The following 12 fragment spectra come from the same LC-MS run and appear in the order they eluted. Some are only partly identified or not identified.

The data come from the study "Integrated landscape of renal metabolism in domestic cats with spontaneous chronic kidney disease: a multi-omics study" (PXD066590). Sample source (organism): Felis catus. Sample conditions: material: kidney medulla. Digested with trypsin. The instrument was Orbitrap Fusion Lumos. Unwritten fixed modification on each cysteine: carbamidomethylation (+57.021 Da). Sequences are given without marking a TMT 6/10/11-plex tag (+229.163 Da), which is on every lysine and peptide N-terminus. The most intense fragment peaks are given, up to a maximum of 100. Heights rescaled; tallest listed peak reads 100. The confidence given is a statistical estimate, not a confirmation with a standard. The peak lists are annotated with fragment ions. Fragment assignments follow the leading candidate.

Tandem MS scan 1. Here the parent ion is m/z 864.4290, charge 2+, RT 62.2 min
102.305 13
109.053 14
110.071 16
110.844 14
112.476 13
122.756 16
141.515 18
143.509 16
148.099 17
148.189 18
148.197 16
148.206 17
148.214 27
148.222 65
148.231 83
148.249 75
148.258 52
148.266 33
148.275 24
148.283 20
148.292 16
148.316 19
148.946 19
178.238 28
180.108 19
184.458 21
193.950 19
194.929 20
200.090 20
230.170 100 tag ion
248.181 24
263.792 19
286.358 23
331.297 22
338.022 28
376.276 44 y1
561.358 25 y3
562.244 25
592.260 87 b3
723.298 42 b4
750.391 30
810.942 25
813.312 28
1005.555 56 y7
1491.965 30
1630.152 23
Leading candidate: SCDMPAFENAK
Chance of being right: 90%
Close rivals: none
Monoisotopic mass: 1726.8424 Da; Mass error: +0.6 ppm; Order not shown by the fragments: S1-D3, P5-E8, N9-A10

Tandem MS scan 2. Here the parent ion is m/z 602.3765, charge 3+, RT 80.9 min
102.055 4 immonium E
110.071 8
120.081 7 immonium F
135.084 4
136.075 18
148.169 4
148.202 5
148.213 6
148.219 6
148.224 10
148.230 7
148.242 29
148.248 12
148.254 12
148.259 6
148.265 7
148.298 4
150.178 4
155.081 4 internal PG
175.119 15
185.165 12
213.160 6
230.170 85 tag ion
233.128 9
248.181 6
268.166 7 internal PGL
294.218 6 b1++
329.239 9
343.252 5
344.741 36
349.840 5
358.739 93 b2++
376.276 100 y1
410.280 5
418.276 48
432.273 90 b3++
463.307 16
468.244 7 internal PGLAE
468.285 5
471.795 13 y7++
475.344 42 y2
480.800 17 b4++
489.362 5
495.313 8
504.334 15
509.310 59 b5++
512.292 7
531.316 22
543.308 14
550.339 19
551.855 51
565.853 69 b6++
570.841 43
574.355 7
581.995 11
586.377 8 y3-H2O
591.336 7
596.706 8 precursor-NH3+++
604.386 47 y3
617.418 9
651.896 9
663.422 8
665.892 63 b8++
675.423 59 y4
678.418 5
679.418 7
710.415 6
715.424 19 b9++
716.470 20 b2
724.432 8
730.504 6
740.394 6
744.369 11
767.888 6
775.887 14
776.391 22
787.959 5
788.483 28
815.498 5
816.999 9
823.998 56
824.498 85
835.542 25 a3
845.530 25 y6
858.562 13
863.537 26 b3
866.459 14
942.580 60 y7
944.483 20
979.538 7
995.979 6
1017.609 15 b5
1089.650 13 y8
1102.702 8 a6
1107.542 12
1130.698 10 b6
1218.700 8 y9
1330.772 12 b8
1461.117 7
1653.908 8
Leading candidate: KEFPGLAEVK
Chance of being right: 99%
Close rivals: none
Monoisotopic mass: 1804.1067 Da; Mass error: +0.5 ppm; Order not shown by the fragments: none

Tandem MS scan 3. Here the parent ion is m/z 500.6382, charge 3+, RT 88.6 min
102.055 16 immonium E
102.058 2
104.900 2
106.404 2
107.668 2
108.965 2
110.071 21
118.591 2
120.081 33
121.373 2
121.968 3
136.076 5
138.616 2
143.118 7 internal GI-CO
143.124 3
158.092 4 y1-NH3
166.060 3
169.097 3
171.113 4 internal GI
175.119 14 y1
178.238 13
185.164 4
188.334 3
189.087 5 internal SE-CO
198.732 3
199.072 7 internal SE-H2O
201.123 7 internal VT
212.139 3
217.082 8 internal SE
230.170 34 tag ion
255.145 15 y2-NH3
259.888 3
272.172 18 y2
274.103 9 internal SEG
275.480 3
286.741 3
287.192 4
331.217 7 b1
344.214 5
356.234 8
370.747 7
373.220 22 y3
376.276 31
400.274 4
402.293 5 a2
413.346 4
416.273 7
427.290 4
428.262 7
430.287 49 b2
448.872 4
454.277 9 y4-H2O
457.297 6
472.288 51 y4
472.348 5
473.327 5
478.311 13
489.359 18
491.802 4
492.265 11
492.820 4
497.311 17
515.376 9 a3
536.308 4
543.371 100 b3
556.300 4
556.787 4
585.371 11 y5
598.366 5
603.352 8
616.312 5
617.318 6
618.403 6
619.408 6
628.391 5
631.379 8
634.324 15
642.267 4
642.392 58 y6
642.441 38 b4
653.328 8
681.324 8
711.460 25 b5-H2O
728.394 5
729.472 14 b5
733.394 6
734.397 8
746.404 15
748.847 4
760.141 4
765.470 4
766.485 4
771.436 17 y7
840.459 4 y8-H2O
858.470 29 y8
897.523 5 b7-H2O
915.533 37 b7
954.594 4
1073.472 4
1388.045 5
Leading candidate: TVLVSEGIVTPR
Chance of being right: 99%
Close rivals: none
Monoisotopic mass: 1498.8922 Da; Mass error: +0.4 ppm; Order not shown by the fragments: none

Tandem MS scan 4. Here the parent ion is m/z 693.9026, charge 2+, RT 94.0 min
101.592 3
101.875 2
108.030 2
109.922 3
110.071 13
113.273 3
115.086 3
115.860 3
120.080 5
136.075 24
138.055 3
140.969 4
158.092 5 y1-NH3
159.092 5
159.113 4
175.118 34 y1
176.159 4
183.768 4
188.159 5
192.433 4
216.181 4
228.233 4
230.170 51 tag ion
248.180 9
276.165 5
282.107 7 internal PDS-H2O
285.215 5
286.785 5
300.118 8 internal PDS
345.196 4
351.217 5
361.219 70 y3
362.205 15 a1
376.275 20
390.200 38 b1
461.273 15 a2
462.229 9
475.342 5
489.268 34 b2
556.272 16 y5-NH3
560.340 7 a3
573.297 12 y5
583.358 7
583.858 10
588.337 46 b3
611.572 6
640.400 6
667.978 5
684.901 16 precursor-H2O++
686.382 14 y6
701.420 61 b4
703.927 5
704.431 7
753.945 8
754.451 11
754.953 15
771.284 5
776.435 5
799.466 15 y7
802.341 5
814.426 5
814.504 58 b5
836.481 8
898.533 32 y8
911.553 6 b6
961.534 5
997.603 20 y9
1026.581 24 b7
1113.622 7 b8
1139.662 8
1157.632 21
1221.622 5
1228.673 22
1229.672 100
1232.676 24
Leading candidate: CVVILPDSVR
Chance of being right: 99%
Close rivals: none
Monoisotopic mass: 1385.7904 Da; Mass error: +0.2 ppm; Order not shown by the fragments: none

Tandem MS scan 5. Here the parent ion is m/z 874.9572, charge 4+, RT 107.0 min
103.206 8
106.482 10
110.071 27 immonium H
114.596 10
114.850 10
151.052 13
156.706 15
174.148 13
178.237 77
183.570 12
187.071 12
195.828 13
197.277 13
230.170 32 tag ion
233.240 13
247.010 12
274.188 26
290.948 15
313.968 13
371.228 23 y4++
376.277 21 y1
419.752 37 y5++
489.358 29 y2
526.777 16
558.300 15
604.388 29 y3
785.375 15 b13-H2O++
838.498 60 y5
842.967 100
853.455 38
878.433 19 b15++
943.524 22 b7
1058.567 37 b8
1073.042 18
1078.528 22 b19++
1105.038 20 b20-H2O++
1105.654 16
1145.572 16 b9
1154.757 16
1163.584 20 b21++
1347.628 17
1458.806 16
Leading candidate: LGTAEIEDSM[Oxidation]ASHPAVAETAVIGYPHDIK
Chance of being right: 90%
Close rivals: none
Monoisotopic mass: 3495.7961 Da; Mass error: +1.0 ppm; Order not shown by the fragments: L1-E7, M10-A15, V16-T19, A20-V21, I22-Y24

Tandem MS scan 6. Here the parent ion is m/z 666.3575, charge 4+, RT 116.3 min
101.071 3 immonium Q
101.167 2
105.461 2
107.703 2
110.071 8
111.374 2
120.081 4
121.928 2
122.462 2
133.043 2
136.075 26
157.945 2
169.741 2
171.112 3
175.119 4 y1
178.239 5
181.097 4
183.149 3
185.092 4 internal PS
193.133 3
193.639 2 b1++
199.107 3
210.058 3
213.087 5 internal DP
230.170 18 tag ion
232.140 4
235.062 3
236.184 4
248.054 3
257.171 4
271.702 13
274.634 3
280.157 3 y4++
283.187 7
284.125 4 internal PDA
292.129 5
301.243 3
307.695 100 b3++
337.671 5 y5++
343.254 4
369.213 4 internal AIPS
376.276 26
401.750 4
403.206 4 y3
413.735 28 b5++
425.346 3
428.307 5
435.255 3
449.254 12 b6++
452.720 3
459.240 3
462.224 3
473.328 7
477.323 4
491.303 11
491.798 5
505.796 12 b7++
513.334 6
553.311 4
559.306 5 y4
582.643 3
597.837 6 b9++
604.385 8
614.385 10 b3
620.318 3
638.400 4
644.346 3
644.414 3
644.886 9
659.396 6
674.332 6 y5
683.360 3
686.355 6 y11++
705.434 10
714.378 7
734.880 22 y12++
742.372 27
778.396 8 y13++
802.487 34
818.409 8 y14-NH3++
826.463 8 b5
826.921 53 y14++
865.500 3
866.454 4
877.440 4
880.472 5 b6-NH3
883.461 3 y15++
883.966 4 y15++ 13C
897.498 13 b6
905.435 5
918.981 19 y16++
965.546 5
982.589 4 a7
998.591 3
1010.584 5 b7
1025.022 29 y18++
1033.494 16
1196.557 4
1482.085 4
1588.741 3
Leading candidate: RLDPDAIPSPIQVIEDDRNNR
Chance of being right: 50%
Close rivals: RIDPDAIPSPIQVIEDDRNNR - 50%
Mass alone cannot separate the I and L versions.

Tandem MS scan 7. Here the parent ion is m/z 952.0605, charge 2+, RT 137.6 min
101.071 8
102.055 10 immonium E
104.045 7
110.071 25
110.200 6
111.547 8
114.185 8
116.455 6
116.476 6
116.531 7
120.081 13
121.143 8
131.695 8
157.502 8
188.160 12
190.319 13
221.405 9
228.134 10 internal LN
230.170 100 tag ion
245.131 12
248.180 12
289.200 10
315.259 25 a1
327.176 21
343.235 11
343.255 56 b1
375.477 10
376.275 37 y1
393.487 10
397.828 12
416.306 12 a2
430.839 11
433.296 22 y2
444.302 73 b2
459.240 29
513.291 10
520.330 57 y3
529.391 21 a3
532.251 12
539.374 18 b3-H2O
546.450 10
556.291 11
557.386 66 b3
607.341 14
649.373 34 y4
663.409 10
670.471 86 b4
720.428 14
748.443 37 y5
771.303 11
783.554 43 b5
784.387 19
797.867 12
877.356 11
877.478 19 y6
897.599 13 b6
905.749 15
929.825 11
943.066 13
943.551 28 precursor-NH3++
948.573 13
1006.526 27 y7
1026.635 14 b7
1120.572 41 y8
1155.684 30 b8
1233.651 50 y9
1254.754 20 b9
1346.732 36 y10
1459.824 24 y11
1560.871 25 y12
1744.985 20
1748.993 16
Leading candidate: LTILLNEEVESGK
Chance of being right: 99%
Close rivals: none
Monoisotopic mass: 1902.1079 Da; Mass error: -0.8 ppm; Order not shown by the fragments: none

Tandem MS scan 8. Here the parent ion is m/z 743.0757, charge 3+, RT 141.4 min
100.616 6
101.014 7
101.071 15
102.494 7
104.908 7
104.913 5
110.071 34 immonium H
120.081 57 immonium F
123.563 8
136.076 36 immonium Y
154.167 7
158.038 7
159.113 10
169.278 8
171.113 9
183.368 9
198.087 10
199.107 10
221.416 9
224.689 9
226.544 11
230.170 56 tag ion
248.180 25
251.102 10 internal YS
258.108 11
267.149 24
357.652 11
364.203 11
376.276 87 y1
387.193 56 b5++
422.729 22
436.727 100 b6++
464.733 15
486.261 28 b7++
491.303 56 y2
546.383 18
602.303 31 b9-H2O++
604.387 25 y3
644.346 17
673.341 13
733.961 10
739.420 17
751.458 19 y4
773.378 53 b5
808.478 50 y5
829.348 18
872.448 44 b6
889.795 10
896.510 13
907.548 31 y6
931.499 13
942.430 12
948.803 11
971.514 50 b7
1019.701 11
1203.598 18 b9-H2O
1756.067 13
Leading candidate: HYAGDVVYSVVGFIDK
Chance of being right: 99%
Close rivals: none
Monoisotopic mass: 2226.2090 Da; Mass error: -1.7 ppm; Order not shown by the fragments: H1-D5, Y8-V10

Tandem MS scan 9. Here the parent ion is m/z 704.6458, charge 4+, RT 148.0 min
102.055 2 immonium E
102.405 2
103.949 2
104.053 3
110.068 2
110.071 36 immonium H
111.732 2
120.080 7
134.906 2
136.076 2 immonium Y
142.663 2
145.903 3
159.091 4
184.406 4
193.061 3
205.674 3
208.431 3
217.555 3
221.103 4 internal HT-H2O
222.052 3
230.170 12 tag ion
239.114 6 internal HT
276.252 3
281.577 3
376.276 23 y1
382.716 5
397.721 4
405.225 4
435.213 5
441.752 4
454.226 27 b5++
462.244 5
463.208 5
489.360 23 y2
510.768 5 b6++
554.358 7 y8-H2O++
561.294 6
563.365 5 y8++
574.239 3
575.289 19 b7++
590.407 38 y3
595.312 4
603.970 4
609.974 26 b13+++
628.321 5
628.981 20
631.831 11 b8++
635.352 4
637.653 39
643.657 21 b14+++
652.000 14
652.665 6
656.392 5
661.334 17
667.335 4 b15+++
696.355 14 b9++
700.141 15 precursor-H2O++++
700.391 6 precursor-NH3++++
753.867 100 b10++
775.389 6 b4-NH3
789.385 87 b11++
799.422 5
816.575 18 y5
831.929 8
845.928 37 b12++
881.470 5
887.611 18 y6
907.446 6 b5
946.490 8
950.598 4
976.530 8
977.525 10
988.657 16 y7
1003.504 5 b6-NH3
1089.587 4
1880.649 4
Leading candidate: RYNEDLELEDAIHTAILTLK
Chance of being right: 99%
Close rivals: none
Monoisotopic mass: 2814.5533 Da; Mass error: +0.3 ppm; Order not shown by the fragments: R1-D5

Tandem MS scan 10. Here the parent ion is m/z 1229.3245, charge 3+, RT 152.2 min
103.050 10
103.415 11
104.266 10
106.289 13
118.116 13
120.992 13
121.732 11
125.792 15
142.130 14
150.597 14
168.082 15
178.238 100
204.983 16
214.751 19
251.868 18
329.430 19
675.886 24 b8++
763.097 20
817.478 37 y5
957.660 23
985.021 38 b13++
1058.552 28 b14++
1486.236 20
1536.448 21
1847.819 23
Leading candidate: KEVYTPSSLFQDDFVIPDISEPGTWK
Chance of being right: 60%
Close rivals: none

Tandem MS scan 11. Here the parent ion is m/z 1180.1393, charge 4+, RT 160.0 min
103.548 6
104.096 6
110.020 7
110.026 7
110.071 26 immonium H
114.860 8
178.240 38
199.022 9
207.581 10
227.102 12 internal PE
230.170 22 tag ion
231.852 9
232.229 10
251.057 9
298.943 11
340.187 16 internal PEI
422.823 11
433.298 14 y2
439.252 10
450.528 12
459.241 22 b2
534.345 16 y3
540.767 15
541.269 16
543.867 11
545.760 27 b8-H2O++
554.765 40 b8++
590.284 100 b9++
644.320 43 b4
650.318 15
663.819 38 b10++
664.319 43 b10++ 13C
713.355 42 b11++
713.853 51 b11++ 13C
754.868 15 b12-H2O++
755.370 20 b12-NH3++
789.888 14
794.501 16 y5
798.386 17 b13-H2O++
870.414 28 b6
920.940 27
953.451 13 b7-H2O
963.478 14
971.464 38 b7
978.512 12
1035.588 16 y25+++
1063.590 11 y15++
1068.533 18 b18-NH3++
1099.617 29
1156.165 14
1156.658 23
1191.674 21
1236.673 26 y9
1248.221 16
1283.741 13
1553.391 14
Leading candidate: NDANPETHAFVTSPEIVTALAIAGTLKFNPETDFLTGK
Chance of being right: 90%
Close rivals: none
Monoisotopic mass: 4716.5259 Da; Mass error: +0.5 ppm; Order not shown by the fragments: N1-D2, A3-N4, P5-E6, T12-S13, P14-A23, G24-N29, P30-D33, F34-L35, G37-K38

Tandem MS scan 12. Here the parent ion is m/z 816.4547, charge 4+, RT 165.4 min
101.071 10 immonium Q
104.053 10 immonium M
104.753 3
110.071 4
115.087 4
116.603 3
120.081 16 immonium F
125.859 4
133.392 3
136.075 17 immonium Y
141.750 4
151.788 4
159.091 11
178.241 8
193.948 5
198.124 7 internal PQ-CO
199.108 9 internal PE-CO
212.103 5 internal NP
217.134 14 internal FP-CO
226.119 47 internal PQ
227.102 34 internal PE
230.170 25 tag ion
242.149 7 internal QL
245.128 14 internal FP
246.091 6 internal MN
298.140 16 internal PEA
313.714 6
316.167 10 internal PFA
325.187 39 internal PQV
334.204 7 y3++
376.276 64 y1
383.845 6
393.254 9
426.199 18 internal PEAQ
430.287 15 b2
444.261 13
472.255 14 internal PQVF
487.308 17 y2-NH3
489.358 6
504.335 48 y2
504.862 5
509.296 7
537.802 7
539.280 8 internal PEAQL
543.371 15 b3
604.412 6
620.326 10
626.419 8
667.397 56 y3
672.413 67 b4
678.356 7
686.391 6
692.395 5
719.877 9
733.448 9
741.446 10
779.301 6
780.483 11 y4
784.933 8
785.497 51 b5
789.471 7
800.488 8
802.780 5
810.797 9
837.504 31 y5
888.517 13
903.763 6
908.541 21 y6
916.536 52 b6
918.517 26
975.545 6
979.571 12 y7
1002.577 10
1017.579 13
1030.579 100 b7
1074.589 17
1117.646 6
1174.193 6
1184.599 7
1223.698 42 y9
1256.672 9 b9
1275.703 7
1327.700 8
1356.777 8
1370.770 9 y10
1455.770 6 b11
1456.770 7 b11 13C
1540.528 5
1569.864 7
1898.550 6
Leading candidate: TVLELMNPEAQLPQVFPFAAGLYQK
Chance of being right: 99%
Close rivals: none
Monoisotopic mass: 3261.7877 Da; Mass error: +0.6 ppm; Order not shown by the fragments: T1-V2, P8-E9, A10-Q11, L12-V15, P17-F18